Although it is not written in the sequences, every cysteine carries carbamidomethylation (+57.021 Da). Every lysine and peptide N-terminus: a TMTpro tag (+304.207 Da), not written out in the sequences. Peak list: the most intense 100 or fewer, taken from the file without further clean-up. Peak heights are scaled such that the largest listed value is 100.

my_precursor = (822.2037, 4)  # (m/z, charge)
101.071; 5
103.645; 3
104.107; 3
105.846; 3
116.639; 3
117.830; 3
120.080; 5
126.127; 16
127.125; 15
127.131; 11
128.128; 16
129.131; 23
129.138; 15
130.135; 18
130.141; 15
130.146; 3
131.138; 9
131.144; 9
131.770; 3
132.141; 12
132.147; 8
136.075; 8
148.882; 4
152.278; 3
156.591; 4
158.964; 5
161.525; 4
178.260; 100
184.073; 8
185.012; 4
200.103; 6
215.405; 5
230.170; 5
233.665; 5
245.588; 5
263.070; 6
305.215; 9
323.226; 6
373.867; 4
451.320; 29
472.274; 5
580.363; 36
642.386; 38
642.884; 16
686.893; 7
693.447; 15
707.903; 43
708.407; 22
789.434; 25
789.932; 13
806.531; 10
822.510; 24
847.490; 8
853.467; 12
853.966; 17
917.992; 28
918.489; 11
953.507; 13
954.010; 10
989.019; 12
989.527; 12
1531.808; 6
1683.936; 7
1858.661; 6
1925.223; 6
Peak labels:
451.320 y1 +K
580.363 y2 +E
693.447 y3 +L
806.531 y4 +L
642.386 b6 2+
707.903 b7 2+ +M
789.434 b8 2+ +Y
853.467 b9 2+ +Q
917.992 b10 2+ +E
953.507 b11 2+ +A
989.019 b12 2+ +A
200.103 internal AQ
263.070 internal DM[+15.9949]
101.071 Imm-Q
120.080 Imm-F
136.075 Imm-Y
305.215 intact tag
126.127 tag reporter
127.125 tag reporter
127.131 tag reporter
128.128 tag reporter
129.131 tag reporter
129.138 tag reporter
130.135 tag reporter
130.141 tag reporter
130.146 tag reporter
131.138 tag reporter
131.144 tag reporter
132.141 tag reporter
132.147 tag reporter
642.884 b6 2+ M+1
708.407 b7 2+ M+1
789.932 b8 2+ M+1
853.966 b9 2+ M+1
918.489 b10 2+ M+1
954.010 b11 2+ M+1
989.527 b12 2+ M+1
Match: KAEAFQMYQEAAQLDM[+15.9949]LLEK
Probability correct: 0.90
PTMs: oxidation on M16 | Explained intensity: 70% | Bonds covered: 11 of 19 | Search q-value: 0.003 | Protein: Flotillin-1 (Flot1, O08917)

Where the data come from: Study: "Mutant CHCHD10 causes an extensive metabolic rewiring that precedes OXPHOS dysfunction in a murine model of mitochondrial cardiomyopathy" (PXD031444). organism=Mus musculus. Sample conditions: material: heart. For digestion, trypsin was used. Acquisition: HCD on Orbitrap Fusion Lumos.